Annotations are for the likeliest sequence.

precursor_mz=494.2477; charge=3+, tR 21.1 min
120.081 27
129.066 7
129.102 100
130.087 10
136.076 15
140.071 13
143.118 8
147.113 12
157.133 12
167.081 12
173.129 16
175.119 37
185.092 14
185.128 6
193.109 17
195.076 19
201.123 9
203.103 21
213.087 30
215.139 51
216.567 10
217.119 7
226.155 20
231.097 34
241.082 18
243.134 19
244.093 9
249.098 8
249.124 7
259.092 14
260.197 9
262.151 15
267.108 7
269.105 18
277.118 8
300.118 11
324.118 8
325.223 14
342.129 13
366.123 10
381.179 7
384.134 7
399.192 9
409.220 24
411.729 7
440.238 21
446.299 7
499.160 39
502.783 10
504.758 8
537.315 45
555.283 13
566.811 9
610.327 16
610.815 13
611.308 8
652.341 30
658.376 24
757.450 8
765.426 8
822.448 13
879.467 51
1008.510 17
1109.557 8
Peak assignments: y1 +R (175.119); y2 +S (262.151); y3 +F (409.220); y4 +K (537.315); y5 +D (652.341); y6 +L (765.426); y7 +G (822.448); y7^2 (411.729); y8 +G (879.467); y8^2 (440.238); y9 +E (1008.510); y9^2 (504.758); y10 +T (1109.557); y10^2 (555.283); b2 +IE (243.134); a2 (215.139); internal-EGG (244.093); Imm-F (120.081)
Best match: IEETEGGLDKFSR
How sure: high
Chemical formula: C63H101N17O24; Matched intensity: 37%; Bond coverage: 11 of 12; Protein match: 1,4-alpha-glucan-branching enzyme (AA0117_g4726, A0A177DE91); Position in protein: 54-66; Observed mass: 1479.721 Da; Termini: one end was not made by the enzyme; Order not shown by the fragments: I1-E2

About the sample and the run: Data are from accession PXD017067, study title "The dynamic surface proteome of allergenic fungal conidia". Sample conditions: organism: Alternaria alternata; material: resting conidia. Enzyme: trypsin. MS/MS acquired on Q Exactive.